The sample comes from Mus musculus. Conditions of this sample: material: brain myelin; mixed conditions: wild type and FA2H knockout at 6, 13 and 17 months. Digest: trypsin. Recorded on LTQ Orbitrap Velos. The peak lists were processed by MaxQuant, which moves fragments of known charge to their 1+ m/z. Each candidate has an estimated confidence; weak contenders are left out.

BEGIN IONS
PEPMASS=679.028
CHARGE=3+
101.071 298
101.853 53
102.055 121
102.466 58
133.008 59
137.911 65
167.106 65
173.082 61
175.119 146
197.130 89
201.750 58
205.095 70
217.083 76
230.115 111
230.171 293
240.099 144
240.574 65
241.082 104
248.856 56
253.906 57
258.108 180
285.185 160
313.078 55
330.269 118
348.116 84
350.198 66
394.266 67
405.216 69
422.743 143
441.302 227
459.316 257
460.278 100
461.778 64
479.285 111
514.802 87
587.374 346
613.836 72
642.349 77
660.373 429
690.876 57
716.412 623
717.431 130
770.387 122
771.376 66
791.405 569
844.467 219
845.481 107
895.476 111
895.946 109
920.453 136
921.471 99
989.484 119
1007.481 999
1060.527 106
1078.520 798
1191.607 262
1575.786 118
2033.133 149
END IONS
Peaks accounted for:
y1 175.12
y6 660.37
y7 791.41
y8 920.45
y9 1007.48
y10 1078.52
y11 1191.61
b2 459.32
b3 587.37
b4 716.41
b5 844.47
b5(2+) 422.74
b6(2+) 479.29
b7(2+) 514.80
b12 1575.79
b14(2+) 895.48
y6-H2O 642.35
y9-H2O 989.48
y10-H2O 1060.53
b2-H2O 441.30
b3-H2O(2+) 285.19
b4-NH3(2+) 350.20
b9-H2O(2+) 613.84
a1 330.27
SE internal 217.08
TQ internal 230.12
QE-H2O internal 240.10
QE internal 258.11
imm(Q) 101.07
imm(E) 102.06
tag ion 230.17
Match: K(tmt)TQEQLASEMAELTAR
Probability: 0.95
Formula: C82[13C]4H148N23[15N]O30S | Calculated monoisotopic mass: 2034.0618 Da | Explained intensity: 78% | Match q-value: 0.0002 | From protein: Moesin (Msn, P26041) | Residues: 412-427 | Observed mass: 2034.062 Da